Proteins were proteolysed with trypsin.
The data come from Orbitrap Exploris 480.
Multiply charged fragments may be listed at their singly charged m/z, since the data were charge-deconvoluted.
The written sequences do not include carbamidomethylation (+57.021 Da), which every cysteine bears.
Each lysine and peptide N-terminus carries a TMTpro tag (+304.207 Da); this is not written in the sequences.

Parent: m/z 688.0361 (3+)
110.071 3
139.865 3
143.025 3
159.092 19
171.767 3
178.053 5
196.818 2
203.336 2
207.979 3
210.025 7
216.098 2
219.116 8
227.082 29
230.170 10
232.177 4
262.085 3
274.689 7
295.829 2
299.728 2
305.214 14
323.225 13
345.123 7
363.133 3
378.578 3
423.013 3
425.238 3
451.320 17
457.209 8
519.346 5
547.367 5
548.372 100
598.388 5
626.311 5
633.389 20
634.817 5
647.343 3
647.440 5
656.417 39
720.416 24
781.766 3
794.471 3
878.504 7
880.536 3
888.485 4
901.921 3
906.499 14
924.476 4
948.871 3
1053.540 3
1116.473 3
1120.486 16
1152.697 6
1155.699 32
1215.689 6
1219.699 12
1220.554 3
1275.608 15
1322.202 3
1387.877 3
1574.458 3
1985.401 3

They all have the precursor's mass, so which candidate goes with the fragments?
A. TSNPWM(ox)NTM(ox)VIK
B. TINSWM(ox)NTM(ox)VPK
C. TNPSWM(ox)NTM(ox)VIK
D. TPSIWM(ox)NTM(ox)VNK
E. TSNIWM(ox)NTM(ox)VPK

B
A count of matched b and y ions gives 1 for A, 10 for B, 1 for C, 1 for D and 8 for E.

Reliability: secure
Peak annotations: y1 (451.320) | y2 (548.372) | y2++ (274.689) | y3 (647.440) | y4 (794.471) | b2 (519.346) | b3 (633.389) | b4 (720.416) | b5 (906.499) | b6 (1053.540) | y5-NH3 (878.504) | b5-H2O (888.485) | int. NT (216.098) | int. M(ox)N (262.085) | int. M(ox)NT-H2O (345.123) | int. M(ox)NT (363.133) | imm W (159.092) | intact tag (305.214)